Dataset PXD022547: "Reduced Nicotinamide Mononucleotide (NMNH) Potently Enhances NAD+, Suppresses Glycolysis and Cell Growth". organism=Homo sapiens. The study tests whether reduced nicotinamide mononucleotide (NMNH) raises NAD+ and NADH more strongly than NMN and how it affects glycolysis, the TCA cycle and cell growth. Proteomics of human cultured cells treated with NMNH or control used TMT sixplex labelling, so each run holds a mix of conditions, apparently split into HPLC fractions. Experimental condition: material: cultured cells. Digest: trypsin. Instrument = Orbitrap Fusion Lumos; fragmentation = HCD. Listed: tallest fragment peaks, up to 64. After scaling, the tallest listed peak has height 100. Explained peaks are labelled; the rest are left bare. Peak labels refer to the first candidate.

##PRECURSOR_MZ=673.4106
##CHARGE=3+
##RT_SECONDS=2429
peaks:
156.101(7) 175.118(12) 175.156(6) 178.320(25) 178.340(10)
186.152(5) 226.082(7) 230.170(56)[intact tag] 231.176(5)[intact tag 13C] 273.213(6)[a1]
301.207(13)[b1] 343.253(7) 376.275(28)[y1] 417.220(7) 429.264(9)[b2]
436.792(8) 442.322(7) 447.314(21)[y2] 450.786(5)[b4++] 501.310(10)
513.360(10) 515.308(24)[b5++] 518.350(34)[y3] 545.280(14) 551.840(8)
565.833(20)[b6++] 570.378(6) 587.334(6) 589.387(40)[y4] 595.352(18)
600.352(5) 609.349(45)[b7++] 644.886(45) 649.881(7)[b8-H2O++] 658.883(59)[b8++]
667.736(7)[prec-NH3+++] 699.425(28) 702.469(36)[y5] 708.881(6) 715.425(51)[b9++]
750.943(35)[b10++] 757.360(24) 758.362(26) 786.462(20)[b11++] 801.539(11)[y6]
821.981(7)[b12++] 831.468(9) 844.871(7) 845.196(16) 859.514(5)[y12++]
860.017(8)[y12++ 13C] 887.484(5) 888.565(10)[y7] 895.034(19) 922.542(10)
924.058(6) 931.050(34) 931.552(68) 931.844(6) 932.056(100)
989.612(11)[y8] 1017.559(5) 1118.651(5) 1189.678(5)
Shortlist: {"(+229.16)-AQNK(+229.16)ETSVLAAAK(+229.16)": "99%"}
Modified residues: a TMT 6/10/11-plex tag on the N-terminus, a TMT 6/10/11-plex tag on K4 and a TMT 6/10/11-plex tag on K13 | Elemental formula: C80[13C]12H159N20[15N]3O26 | Mass error: -2.0 ppm | Intensity explained: 49% | Cleavages seen: 11 of 12 | Protein: STE20-like serine/threonine-protein kinase (SLK, Q9H2G2) | Residues: 51-63 | Neutral mass: 2017.210 Da
Apparently also in the isolation window: (+229.16)-LVAGEMGQNEPDQGGQR, 3+, precursor 672.33. Ions: 175.118 -> y1, 417.220 -> y4, 442.322 -> b2, 513.360 -> b3, 545.280 -> y5, 570.378 -> b4, 699.425 -> b5, 757.360 -> y7, 887.484 -> b7